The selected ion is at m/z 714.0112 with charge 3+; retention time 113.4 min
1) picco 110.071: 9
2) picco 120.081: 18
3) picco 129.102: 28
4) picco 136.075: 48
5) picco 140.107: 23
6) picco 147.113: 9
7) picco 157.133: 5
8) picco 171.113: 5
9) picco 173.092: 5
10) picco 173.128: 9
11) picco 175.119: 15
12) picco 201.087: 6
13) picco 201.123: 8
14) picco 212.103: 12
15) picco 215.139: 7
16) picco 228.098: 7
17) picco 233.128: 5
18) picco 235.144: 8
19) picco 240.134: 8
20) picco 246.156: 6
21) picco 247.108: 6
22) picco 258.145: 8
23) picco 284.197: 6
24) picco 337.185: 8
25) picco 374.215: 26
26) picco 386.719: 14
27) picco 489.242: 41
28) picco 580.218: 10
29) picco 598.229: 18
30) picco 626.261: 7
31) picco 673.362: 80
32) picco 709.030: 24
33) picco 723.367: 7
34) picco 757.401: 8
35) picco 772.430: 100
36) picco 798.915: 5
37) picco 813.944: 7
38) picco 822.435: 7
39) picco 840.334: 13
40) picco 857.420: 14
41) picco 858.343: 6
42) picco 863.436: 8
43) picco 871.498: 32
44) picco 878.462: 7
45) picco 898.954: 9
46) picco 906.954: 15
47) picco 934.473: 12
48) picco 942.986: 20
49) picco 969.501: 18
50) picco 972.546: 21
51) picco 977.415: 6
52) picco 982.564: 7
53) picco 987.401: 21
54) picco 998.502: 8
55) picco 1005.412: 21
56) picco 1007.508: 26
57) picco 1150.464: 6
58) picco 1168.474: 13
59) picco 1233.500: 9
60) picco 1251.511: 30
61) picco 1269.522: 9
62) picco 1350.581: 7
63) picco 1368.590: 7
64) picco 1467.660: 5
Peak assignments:
110.071,H immonium
120.081,F immonium
136.075,Y immonium
173.092,a2
173.128,TV-CO internal
175.119,y1
201.087,b2
201.123,TV internal
246.156,y2
284.197,VK[+56.0262] internal
337.185,y5(2+)
374.215,y3
386.719,y6(2+)
489.242,y4
580.218,b5-H2O
598.229,b5
626.261,b10-H2O(2+)
673.362,y5
723.367,y11(2+)
772.430,y6
840.334,b7-H2O
858.343,b7
871.498,y7
972.546,y8
977.415,a8
987.401,b8-H2O
1005.412,b8
1150.464,b9-H2O
1168.474,b9
1251.511,b10-H2O
1269.522,b10
1350.581,b11-H2O
1368.590,b11
1467.660,b12
ID: EAMEHPYFYTVVK[+56.0262]DQAR 0.90
Formula: C97H142N24O29S; Theoretical neutral mass: 2139.0095 Da; Mass error: +1.0 ppm; Matched intensity: 66%; Residues whose order the peaks leave open: E1-A2, M3-H5

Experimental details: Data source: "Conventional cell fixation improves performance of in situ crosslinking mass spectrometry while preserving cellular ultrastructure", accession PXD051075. Organisms in this study: Escherichia coli and Homo sapiens. Conditions of this sample: strain: A549; material: cells; treatment: no fixation; dose: 1 mM labeling reagent; time: 30 min labeling; medium: Ham's F-12K with 10% FBS. Proteins were cut into peptides with trypsin. Recorded with HCD fragmentation (instrument: Orbitrap Eclipse).